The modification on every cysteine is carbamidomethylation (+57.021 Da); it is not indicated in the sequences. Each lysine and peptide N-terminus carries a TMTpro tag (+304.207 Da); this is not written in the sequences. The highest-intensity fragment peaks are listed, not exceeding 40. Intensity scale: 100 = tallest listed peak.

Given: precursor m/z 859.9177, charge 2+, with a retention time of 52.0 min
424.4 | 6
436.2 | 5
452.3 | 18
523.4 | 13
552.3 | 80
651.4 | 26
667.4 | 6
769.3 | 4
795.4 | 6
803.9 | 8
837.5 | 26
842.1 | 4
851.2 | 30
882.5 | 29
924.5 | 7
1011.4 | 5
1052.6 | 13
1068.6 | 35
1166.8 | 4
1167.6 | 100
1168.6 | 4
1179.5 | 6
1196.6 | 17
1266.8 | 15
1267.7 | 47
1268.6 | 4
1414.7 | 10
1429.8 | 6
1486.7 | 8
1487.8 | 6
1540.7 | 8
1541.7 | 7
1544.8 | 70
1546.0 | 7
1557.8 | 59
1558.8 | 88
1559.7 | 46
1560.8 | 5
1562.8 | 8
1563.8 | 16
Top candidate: FAQGESGADVYDR (0.99)
PTMs: only the fixed ones | Matched intensity: 67% | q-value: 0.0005 | Residues the ladder does not order: G7-A8
Matched peaks:
424.4: a1
436.2: y3-NH3
452.3: b1
523.4: b2
552.3: y4
651.4: b3
667.4: y5
795.4: y7
837.5: b5
851.2: precursor-H2O++
882.5: y8
924.5: b6
1011.4: y9
1052.6: b8
1068.6: y10
1167.6: b9
1168.6: b9 iso1
1179.5: y11-NH3
1196.6: y11
1266.8: b10
1267.7: y12
1268.6: y12 iso1
1429.8: b11
1544.8: b12
1546.0: b12 iso1

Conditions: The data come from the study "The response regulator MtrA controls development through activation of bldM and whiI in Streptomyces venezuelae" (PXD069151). Biological source: Streptomyces venezuelae. Sample details: strain: NRRL B-65442; material: mycelium from agar colonies; time: 5 days; mixed channels: wild type and mtrA deletion, each on MYM agar and R2YE agar; genome: NZ_CP018074.1. Proteins were subjected to digestion with trypsin. Fragment spectra were generated by CID and measured on Orbitrap Eclipse. Fragment tolerance: 0.5 m/z.